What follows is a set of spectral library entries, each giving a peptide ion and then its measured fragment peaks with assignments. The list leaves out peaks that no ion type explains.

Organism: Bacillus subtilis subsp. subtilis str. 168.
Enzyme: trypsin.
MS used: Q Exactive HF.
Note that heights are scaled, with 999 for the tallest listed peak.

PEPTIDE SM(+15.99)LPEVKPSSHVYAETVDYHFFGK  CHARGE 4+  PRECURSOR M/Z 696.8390
110.072 174 H immonium
120.081 46 F immonium
129.102 206 y1-H2O
130.086 34 y1-NH3
136.076 169 Y immonium
147.113 40 y1
171.076 121 b2-CH4SO
199.108 95 int. PE-CO
204.134 90 y2
227.103 233 int. PE
228.171 34 int. VK
235.075 999 b2
284.160 70 b3-CH4SO
318.168 74 y5 2+
326.171 101 int. PEV
348.159 275 b3
351.203 83 y3
399.700 136 y6 2+
454.265 39 int. PEVK
457.214 37 y7 2+
498.271 99 y4
508.252 34 int. PSSHV
605.300 36 b11 2+
610.051 53 y21 4+
610.302 59 y21 4+ iso1
635.331 51 y5
638.321 41 y22 4+
638.573 61 y22 4+ iso1
654.832 35 b12 2+
680.839 80 p-CH4SO 4+
681.090 99 p-CH4SO 4+ iso1
692.337 38 p-H2O 4+
692.587 44 p-NH3 4+
692.836 38 p-NH3 4+ iso1
738.844 52 y12 2+
798.393 78 y6
813.066 346 y21 3+
850.760 92 y22 3+
913.420 99 y7
992.467 76 y17 2+
1012.490 49 y8
1113.537 54 y9
1313.617 78 y11
1476.678 56 y12
Est. probability: 99%

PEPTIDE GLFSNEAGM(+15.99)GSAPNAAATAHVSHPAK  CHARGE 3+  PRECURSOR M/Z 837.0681
110.071 77 H immonium
120.081 999 F immonium
129.102 468 y1-H2O
143.118 243 a2
147.113 106 y1
171.113 105 b2
202.083 121 int. SN
212.103 169 int. PN
235.108 97 int. FS
240.098 99 int. EAG-H2O
244.093 102 int. NE
258.108 90 int. EAG
283.140 160 int. APN
315.202 561 y3
318.181 182 b3
331.125 84 int. SNE
354.177 115 int. APNA
387.203 72 b4-H2O
478.195 73 int. FSNE
509.775 76 y10 2+
539.294 103 y5
648.299 158 b6
686.360 533 y14 2+
702.311 93 b7-NH3
719.335 102 b7
721.880 160 y15 2+
731.343 197 y23 3+
765.395 138 y16 2+
775.421 178 y7
780.365 139 y24 3+
780.701 269 y24 3+ iso1
793.906 464 y17 2+
815.734 107 p-CH4SO 3+
831.396 293 p-NH3 3+
863.936 140 y19-CH4SO 2+
867.423 152 y18 2+
887.419 73 y19-NH3 2+
895.933 697 y19 2+
899.452 84 y20-CH4SO 2+
931.453 558 y20 2+
947.506 148 y9
986.967 79 y21-H2O 2+
995.974 125 y21 2+
1018.544 173 y10
1052.995 92 y22 2+
1089.578 174 y11
1096.512 198 y23 2+
1138.483 76 b12
1371.710 294 y14
1442.746 81 y15
Est. probability: 99%

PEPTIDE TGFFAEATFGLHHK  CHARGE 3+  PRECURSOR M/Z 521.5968
102.055 45 E immonium
110.072 220 H immonium
120.081 999 F immonium
129.102 351 y1-H2O
130.086 61 y1-NH3
131.081 105 a2
147.113 121 y1
155.081 38 int. AT-H2O
159.076 188 b2
173.092 61 int. AT
191.118 61 int. FA-CO
201.087 78 int. AE
219.113 46 int. FA
221.128 133 int. TF-CO
249.123 59 int. TF
251.150 38 int. LH
266.161 63 y2-H2O
284.172 57 y2
306.145 78 b3
348.155 40 int. FAE
555.788 136 y10 2+
591.336 63 y5
629.322 178 y11 2+
702.856 100 y12 2+
731.366 86 y13 2+
738.404 38 y6
910.489 39 y8
Est. probability: 99%

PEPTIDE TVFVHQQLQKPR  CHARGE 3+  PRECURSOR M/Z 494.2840
101.071 68 Q immonium
110.072 306 H immonium
120.081 120 F immonium
173.129 999 a2
175.119 36 y1
201.123 268 b2
219.149 79 int. VF-CO
237.135 41 int. VH
247.144 22 int. VF
266.125 55 int. HQ
272.172 95 y2
348.192 31 b3
384.203 55 int. FVH
400.266 41 y3
427.579 154 y10 3+
440.754 23 y7-NH3 2+
449.266 27 y7 2+
460.602 29 y11 3+
488.614 39 p-NH3 3+
512.262 18 int. FVHQ
517.797 301 y8 2+
528.326 64 y4
567.331 106 y9 2+
632.352 38 y10-NH3 2+
640.865 621 y10 2+
641.409 50 y5
690.399 34 y11 2+
769.468 77 y6
897.527 105 y7
1034.585 47 y8
Est. probability: 99%